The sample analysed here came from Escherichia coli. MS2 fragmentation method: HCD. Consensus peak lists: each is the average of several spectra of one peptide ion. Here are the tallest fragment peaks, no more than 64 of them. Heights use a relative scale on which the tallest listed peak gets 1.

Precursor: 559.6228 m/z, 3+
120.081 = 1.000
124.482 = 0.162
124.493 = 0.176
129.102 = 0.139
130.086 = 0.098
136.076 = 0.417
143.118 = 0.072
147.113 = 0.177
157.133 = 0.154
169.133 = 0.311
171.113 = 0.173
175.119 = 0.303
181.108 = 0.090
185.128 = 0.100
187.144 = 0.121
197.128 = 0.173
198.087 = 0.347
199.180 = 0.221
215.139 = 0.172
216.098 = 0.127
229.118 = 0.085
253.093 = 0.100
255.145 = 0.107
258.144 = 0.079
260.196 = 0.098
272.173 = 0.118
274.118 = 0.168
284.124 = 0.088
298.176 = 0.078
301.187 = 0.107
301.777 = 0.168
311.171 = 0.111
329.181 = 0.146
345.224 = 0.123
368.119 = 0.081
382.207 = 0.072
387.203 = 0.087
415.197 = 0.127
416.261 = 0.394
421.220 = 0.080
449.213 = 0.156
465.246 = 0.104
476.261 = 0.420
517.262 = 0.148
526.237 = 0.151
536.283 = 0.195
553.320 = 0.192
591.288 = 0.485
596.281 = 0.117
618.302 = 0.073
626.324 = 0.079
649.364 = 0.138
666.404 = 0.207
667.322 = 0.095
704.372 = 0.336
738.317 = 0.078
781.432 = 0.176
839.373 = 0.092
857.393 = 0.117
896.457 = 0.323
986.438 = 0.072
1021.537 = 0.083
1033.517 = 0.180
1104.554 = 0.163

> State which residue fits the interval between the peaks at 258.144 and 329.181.
Gap 71.037: alanine (A), residue mass 71.037.

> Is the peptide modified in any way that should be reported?
No.

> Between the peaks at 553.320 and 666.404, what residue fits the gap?
Difference 113.084, in line with leucine or isoleucine (L/I) (residue mass 113.084).

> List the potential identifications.
#1 IGSALMAHDDLHAAVR	0.99

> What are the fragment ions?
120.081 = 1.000 ?
124.482 = 0.162 ?
124.493 = 0.176 ?
129.102 = 0.139 ?
130.086 = 0.098 ?
136.076 = 0.417 ?
143.118 = 0.072 a_2
147.113 = 0.177 ?
157.133 = 0.154 ?
169.133 = 0.311 ?
171.113 = 0.173 b_2
175.119 = 0.303 y_1
181.108 = 0.090 ?
185.128 = 0.100 ?
187.144 = 0.121 ?
197.128 = 0.173 ?
198.087 = 0.347 internal-GSA-H2O
199.180 = 0.221 ?
215.139 = 0.172 ?
216.098 = 0.127 internal-GSA
229.118 = 0.085 ?
253.093 = 0.100 ?
255.145 = 0.107 ?
258.144 = 0.079 b_3
260.196 = 0.098 ?
272.173 = 0.118 ?
274.118 = 0.168 ?
284.124 = 0.088 ?
298.176 = 0.078 ?
301.187 = 0.107 a_4
301.777 = 0.168 ?
311.171 = 0.111 b_4-H2O
329.181 = 0.146 b_4
345.224 = 0.123 y_3
368.119 = 0.081 internal-HDD
382.207 = 0.072 ?
387.203 = 0.087 internal-ALMA
415.197 = 0.127 ?
416.261 = 0.394 y_4
421.220 = 0.080 ?
449.213 = 0.156 ?
465.246 = 0.104 ?
476.261 = 0.420 ?
517.262 = 0.148 y_9++
526.237 = 0.151 ?
536.283 = 0.195 ?
553.320 = 0.192 y_5
591.288 = 0.485 ?
596.281 = 0.117 ?
618.302 = 0.073 y_11++
626.324 = 0.079 ?
649.364 = 0.138 ?
666.404 = 0.207 y_6
667.322 = 0.095 ?
704.372 = 0.336 ?
738.317 = 0.078 ?
781.432 = 0.176 ?
839.373 = 0.092 ?
857.393 = 0.117 ?
896.457 = 0.323 ?
986.438 = 0.072 ?
1021.537 = 0.083 ?
1033.517 = 0.180 y_9
1104.554 = 0.163 y_10

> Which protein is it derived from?
Tryptophan biosynthesis protein TrpCF (trpC, P00909), residues 236 to 251.

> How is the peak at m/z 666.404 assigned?
You are looking at y_6 at m/z 666.404, which corresponds to the last 6 residues (LHAAVR), charge 1+.

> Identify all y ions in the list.
y1, y3, y4, y5, y6, y9, y10 and y11.

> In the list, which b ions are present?
b2, b3 and b4.